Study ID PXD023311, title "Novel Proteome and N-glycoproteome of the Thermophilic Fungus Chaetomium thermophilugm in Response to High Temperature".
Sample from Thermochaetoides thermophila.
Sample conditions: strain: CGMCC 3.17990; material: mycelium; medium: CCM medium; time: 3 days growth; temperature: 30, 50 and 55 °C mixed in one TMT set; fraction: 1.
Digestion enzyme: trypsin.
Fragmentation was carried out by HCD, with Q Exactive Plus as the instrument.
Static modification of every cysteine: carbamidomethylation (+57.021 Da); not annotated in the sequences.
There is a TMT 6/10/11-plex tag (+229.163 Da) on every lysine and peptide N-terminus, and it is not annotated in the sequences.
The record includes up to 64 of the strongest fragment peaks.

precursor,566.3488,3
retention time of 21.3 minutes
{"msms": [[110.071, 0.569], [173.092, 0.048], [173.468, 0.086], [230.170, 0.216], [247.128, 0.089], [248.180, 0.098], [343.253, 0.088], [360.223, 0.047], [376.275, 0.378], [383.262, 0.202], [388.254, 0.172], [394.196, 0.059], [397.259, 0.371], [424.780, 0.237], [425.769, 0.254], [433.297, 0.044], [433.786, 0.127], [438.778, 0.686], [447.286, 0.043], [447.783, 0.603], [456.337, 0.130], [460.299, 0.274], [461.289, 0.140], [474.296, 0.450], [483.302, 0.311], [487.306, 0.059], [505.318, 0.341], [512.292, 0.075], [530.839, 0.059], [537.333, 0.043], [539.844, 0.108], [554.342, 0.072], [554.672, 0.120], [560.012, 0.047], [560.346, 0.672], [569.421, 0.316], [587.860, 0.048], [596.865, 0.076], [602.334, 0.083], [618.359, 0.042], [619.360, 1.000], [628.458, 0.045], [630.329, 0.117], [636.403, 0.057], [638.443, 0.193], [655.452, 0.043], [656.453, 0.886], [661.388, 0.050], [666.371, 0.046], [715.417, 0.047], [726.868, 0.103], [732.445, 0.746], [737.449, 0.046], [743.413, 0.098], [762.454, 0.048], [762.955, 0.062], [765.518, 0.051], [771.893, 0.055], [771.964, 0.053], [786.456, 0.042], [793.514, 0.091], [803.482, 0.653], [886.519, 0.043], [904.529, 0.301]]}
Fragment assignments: 619.360 -> y3, 656.453 -> b4, 732.445 -> y4, 438.778 -> b6-18^2+, 560.346 -> p-18^3+, 803.482 -> y5, 447.783 -> b6^2+, 110.071 -> imm. H, 474.296 -> b7-18^2+, 376.275 -> y1, 397.259 -> b5^2+, 505.318 -> y2, 569.421 -> b3, 483.302 -> b7^2+, 904.529 -> y6, 230.170 -> intact tag, 638.443 -> b4-18, 388.254 -> b5-18^2+, 456.337 -> b2, 539.844 -> b8^2+, 793.514 -> b5, 343.253 -> b1, 602.334 -> y3-17, 596.865 -> b9^2+, 512.292 -> y7-18^2+, 530.839 -> b8-18^2+, 487.306 -> y2-18, 765.518 -> a5, 661.388 -> b10^2+, 173.092 -> internal TA, 587.860 -> b9-18^2+, 715.417 -> y4-17, 628.458 -> a4, 886.519 -> y6-18, 786.456 -> y5-17
Rank 1: LLLSHTALNEK (99%)
Formula: C71[13C]8H135N17[15N]2O21
Error: -2.5 ppm
Backbone bonds with an ion: 10 of 10
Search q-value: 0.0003
Source protein: tRNA (adenine(58)-N(1))-methyltransferase non-catalytic subunit TRM6 (CTHT_0020790, G0S3F1)
Precursor neutral mass: 1696.025 Da
Order not shown by the fragments: none